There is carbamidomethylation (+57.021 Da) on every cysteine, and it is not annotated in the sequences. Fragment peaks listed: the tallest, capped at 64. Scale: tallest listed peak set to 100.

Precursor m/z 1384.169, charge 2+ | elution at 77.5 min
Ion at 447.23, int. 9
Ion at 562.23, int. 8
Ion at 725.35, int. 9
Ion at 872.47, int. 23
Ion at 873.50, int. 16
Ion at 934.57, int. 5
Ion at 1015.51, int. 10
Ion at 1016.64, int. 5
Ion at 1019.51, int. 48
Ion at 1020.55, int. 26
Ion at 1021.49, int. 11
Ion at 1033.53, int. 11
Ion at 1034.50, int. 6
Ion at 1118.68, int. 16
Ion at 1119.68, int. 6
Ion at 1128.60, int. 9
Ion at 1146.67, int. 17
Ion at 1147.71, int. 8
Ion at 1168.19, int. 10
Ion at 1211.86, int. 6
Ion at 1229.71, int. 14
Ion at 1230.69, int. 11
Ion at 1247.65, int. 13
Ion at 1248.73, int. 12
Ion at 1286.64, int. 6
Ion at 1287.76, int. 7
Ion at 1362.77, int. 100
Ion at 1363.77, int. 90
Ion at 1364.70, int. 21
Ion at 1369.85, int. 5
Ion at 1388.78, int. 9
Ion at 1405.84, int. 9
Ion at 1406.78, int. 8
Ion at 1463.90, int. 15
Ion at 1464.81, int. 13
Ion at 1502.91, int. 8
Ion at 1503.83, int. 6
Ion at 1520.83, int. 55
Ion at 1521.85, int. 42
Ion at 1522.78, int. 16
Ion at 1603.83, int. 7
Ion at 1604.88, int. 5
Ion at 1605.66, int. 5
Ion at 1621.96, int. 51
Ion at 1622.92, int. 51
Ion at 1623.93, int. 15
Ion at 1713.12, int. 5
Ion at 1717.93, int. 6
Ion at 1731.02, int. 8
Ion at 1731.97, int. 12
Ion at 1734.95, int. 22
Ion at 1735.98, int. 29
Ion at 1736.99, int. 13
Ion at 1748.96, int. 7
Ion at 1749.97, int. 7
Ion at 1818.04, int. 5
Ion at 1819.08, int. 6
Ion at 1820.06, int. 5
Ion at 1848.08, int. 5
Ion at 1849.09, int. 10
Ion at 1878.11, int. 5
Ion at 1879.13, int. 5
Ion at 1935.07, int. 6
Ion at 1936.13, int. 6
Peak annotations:
y5: 447.23
y6: 562.23
y7: 725.35
y8: 872.47
y8 13C: 873.50
b9-H2O: 1015.51
y9: 1019.51
y9 13C: 1020.55
b9: 1033.53
b9 13C: 1034.50
y10 or a10: 1118.68
b10-H2O: 1128.60
b10: 1146.67
b10 13C: 1147.71
y22-H2O 2+: 1211.86
b11-H2O: 1229.71
b11 or y11-H2O: 1247.65
b12-H2O: 1286.64
b12-NH3: 1287.76
y12: 1362.77
y12 13C: 1363.77
b13-NH3: 1388.78
b13: 1405.84
b13 13C: 1406.78
y13: 1463.90
y13 13C: 1464.81
b14: 1502.91
y14: 1520.83
y14 13C: 1521.85
y15-H2O: 1603.83
y15: 1621.96
y15 13C: 1622.92
y16-NH3: 1717.93
b16-H2O: 1731.02
b16-NH3: 1731.97
y16: 1734.95
y16 13C: 1735.98
b16: 1748.96
b16 13C: 1749.97
y17: 1848.08
b17-H2O: 1878.11
y18: 1935.07
y18 13C: 1936.13
ID: VVETM(+15.99)EQSLLTGTPFVFFYDSGGAR (confidence 0.99)
Formula: C125H187N29O40S | Share of listed intensity explained: 82% | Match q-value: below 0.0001 | Protein match: Methylmalonyl-CoA carboxyltransferase (H641_04588, U1EZ43) | Organism: Cutibacterium granulosum | Measured neutral mass: 2766.323 Da | Residues whose order the peaks leave open: V1-Q7, F15-V16, S21-R25

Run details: The sample was obtained from Cutibacterium granulosum DSM 20700. The digest was prepared with trypsin. Setup: Orbitrap Fusion Lumos, CID. Low-resolution MS/MS; allow 0.5 m/z on fragment masses.